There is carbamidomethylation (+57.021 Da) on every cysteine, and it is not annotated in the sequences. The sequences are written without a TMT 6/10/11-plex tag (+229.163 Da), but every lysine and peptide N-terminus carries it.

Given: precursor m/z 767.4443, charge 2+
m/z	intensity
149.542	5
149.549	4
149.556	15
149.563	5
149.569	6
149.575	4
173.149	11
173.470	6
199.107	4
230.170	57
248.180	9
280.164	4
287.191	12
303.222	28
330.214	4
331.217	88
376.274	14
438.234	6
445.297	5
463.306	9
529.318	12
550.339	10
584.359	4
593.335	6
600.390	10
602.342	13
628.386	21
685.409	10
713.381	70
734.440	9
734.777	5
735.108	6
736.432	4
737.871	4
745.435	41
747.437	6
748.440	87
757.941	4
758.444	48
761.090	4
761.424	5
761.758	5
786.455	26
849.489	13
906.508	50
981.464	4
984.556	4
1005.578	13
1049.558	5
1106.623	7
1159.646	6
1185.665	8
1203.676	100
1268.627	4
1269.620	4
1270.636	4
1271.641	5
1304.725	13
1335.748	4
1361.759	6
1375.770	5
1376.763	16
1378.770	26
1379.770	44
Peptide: TPTVGTPTSSK
Probability: 0.99
Mods: only the fixed ones; Elemental formula: C61[13C]8H118N14[15N]2O22; Mass error: -4.9 ppm; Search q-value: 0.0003; Precursor neutral mass: 1532.874 Da; Order not shown by the fragments: P7-T8
Peaks accounted for: 199.107 PT internal, 230.170 whole tag, 303.222 a1, 331.217 b1, 376.274 y1, 445.297 y2-H2O, 463.306 y2, 529.318 b3, 550.339 y3, 593.335 y10-H2O²⁺, 600.390 a4, 602.342 y10²⁺, 628.386 b4, 685.409 b5, 748.440 y5, 758.444 precursor-H2O²⁺, 786.455 b6, 849.489 y6, 906.508 y7, 984.556 b8, 1005.578 y8, 1106.623 y9, 1185.665 y10-H2O, 1203.676 y10

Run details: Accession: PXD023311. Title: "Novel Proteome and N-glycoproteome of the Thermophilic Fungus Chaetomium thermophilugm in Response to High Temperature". Sampled organism(s): Thermochaetoides thermophila. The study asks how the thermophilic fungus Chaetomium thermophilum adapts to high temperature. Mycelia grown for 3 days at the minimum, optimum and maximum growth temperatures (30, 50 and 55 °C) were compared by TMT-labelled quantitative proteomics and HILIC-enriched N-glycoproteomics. The sample: strain: CGMCC 3.17990; material: mycelium; medium: CCM medium; time: 3 days growth; temperature: 30, 50 and 55 °C mixed in one TMT set; fraction: 13. The digestion used trypsin. The measurements used Q Exactive Plus as the mass spectrometer and HCD for fragmentation.